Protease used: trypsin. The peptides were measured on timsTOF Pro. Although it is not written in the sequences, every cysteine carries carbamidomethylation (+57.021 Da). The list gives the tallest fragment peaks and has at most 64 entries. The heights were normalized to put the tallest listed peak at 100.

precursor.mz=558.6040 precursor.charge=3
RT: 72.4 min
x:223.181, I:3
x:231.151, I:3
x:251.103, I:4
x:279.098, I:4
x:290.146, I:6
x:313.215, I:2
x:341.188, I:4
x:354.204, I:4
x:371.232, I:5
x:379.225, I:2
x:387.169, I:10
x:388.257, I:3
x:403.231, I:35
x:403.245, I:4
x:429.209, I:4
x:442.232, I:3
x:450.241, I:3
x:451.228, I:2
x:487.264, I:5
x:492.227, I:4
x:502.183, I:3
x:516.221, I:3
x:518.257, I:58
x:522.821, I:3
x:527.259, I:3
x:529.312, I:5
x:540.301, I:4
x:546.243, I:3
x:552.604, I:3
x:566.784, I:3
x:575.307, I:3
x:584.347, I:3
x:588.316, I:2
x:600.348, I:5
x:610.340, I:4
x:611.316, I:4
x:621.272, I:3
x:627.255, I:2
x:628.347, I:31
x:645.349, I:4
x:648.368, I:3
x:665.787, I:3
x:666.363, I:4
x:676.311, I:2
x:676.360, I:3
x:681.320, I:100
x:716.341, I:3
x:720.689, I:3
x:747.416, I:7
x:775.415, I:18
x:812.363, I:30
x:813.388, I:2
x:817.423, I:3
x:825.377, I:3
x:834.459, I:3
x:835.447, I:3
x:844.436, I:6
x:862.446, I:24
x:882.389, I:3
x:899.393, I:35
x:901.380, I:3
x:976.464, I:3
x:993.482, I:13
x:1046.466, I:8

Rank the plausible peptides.
1. KLEWAFSMYDIDR - 99%

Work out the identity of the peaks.
y2 +DR 290.146; y3 +I 403.231; y4 +D 518.257; y5 +Y 681.320; y6 +M 812.363; y7 +S 899.393; y8 +F 1046.466; b3 +KLE 371.232; b5 +WA 628.347; b6 +F 775.415; b7 +S 862.446; b8 +M 993.482; b3-NH3 354.204; b5-H2O 610.340; b5-NH3 611.316; b7-H2O 844.436; b8-NH3 976.464; a5 600.348; a6 747.416; precursor-H2O^3 552.604; YD-CO internal 251.103; YD internal 279.098; EWA internal 387.169; WAFS internal 492.227

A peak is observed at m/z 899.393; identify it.
The ion y7 gives the peak at m/z 899.393; it corresponds to the last 7 residues (SMYDIDR), charge 1+.

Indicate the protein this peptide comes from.
EF-hand domain-containing protein (EDS130_LOCUS7102, A0A813W5K4, Adineta ricciae), residues 297 to 309 (not unique: other genes encoding it, 9).